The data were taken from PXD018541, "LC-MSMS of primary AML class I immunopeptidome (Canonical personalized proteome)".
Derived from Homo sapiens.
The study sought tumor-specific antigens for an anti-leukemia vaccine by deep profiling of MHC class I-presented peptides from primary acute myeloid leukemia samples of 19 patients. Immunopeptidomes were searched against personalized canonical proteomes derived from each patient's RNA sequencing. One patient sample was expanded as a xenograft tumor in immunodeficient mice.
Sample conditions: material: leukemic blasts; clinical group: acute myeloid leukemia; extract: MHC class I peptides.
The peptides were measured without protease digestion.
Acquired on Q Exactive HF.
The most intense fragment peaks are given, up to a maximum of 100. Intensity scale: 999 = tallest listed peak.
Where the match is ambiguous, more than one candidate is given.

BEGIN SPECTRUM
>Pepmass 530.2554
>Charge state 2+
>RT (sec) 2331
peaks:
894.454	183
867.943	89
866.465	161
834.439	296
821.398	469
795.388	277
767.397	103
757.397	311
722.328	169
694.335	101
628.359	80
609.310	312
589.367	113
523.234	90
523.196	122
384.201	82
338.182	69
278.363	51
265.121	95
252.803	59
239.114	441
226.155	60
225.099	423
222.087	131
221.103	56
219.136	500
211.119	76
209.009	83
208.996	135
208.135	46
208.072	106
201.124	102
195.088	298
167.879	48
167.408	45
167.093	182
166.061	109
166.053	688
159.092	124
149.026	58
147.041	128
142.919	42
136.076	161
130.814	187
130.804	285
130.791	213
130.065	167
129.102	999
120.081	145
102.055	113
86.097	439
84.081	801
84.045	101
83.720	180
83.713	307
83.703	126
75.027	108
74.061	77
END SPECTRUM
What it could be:
1. THVRDWVM(ox), 99%
Formula: C46H70N14O13S; Monoisotopic mass: 1058.4967 Da; Matched intensity: 33%; Cleavages seen: 5 of 7; Protein: Protein C-ets-1 (ETS1, P14921)
Peak identities:
- 74.061: a1
- 102.055: y1-CH4SO
- 159.092: W immonium
- 166.053: y1
- 201.124: y2-CH4SO
- 211.119: a2
- 221.103: b2-H2O
- 239.114: b2
- 265.121: y2
- 338.182: b3
- 609.310: b5
- 722.328: y5
- 757.397: y6-CH4SO
- 767.397: a6
- 795.388: b6
- 821.398: y6
- 866.465: a7
- 894.454: b7